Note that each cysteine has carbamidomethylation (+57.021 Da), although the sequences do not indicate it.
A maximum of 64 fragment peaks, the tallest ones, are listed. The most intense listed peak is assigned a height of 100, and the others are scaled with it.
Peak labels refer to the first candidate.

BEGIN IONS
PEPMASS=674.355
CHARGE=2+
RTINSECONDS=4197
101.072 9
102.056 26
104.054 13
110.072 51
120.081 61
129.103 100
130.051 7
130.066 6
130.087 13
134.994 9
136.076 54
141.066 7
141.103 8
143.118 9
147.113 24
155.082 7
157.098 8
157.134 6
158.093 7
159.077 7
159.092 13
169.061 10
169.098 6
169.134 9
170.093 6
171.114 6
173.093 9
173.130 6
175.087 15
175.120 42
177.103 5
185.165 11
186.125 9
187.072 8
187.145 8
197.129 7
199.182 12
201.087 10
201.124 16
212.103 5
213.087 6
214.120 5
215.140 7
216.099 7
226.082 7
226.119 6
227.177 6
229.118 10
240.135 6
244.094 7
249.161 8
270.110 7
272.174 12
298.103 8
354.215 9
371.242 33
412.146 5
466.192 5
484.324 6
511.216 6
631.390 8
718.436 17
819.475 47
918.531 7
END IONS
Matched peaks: 175.12 [y1], 371.24 [y3], 484.32 [y4], 631.39 [y5], 718.44 [y6], 819.48 [y7], 918.53 [y8], 187.07 [b2], 158.09 [y1-NH3], 354.22 [y3-NH3], 169.06 [b2-H2O], 298.10 [b3-H2O], 412.15 [b4-H2O], 511.22 [b5-H2O], 102.06 [a1], 159.08 [a2], 120.08 [imm F]
Candidates, best first:
  EGENVTSFIPVR (0.99)
Chemical formula: C59H94N16O20; Monoisotopic mass: 1346.6830 Da; Matched intensity: 35%

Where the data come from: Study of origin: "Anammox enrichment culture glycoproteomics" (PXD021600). The study covers Candidatus Kuenenia stuttgartensis and Candidatus Brocadia sapporoensis. Conditions of this sample: material: enrichment culture biomass. Enzyme used for proteolysis: trypsin. Setup: Q Exactive, HCD.